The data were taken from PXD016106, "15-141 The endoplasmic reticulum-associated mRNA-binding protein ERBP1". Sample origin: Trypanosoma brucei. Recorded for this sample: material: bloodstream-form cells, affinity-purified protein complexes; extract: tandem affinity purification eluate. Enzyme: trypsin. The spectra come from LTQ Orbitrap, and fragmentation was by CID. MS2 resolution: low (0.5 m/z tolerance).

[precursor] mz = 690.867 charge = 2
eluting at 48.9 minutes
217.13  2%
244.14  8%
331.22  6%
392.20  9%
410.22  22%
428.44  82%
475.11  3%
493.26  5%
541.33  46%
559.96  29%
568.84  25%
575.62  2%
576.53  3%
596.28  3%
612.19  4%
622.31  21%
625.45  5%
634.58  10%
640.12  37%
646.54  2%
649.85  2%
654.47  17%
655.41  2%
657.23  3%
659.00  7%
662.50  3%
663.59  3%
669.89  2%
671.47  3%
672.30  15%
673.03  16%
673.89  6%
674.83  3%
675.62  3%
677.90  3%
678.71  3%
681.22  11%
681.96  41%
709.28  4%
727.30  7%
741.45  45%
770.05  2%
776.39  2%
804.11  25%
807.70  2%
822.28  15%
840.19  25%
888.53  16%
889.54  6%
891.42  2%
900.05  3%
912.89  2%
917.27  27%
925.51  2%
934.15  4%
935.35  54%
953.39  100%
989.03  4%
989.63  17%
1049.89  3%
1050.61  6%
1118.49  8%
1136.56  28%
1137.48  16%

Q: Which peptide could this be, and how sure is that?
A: IMM(+15.99)TFSIIPSPK (confident, 99%)

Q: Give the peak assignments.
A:
mz,ion
217.13,a2
244.14,y2
331.22,y3
392.20,b3
410.22,y4-H2O
428.44,y4
475.11,b4-H2O
493.26,b4
541.33,y5
559.96,y10-H2O^2
568.84,y10^2
612.19,a5
622.31,b5-H2O
634.58,y11^2
640.12,b5
654.47,y6
655.41,y6 13C
681.96,parent-H2O^2
709.28,b6-H2O
727.30,b6
741.45,y7
822.28,b7-H2O
840.19,b7
888.53,y8
889.54,y8 13C
925.51,a8
935.35,b8-H2O
953.39,b8
989.63,y9
1050.61,b9
1118.49,y10-H2O
1136.56,y10

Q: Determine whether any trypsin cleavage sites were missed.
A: None.